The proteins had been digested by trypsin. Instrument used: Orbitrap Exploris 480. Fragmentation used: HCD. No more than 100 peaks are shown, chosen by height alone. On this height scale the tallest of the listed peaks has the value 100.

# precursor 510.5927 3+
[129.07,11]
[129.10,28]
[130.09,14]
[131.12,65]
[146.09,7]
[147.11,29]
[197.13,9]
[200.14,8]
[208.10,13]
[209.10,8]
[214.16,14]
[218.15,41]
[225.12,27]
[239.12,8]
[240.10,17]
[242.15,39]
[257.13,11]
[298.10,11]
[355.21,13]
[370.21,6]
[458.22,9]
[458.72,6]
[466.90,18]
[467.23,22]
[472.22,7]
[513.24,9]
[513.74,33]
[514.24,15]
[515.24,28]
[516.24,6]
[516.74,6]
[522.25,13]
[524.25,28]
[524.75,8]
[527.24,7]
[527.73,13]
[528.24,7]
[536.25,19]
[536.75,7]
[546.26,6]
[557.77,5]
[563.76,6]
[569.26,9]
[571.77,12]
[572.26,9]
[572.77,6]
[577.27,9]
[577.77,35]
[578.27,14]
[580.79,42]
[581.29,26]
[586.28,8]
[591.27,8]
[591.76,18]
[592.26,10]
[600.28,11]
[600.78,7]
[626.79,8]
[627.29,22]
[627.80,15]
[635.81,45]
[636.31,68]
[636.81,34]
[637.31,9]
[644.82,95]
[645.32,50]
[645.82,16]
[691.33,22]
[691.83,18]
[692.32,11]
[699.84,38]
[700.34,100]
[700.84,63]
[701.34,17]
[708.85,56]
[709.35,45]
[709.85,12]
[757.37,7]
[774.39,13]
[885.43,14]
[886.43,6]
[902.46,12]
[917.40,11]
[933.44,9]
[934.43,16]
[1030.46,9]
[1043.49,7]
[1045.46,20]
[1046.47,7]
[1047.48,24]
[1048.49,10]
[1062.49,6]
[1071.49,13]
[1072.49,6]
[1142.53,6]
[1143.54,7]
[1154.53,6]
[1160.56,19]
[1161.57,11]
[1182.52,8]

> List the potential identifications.
IQQLNFRDC(cam)HAK
Reliability: 99%

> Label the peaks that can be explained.
y11-NH3++: 700.34
y10++: 644.82
y10-NH3++: 636.31
y11-NH3++ iso1: 700.84
y11++: 708.85
y10++ iso1: 645.32
y10-H2O++: 635.81
y11++ iso1: 709.35
y9++: 580.79
y2: 218.15
b2: 242.15
y11-H2O++: 699.84
y10-NH3++ iso1: 636.81
y1: 147.11
y4: 515.24
y1-H2O: 129.10
y8++: 524.25
b2-NH3: 225.12
y9++ iso1: 581.29
y8: 1047.48
y7++: 467.23
y9: 1160.56
y11-NH3++ iso2: 701.34
y10++ iso2: 645.82
y1-NH3: 130.09
a2: 214.16
y3: 355.21
y11++ iso2: 709.85
int QQ: 257.13
int C(cam)H: 298.10
y9 iso1: 1161.57
y8 iso1: 1048.49
y7: 933.44
y8-NH3: 1030.46
y7-H2O++: 458.22
y10-NH3++ iso2: 637.31
y8++ iso1: 524.75
y2-H2O: 200.14
int HA: 209.10
y9-NH3: 1143.54
b3: 370.21
y7-H2O++ iso1: 458.72
y4 iso1: 516.24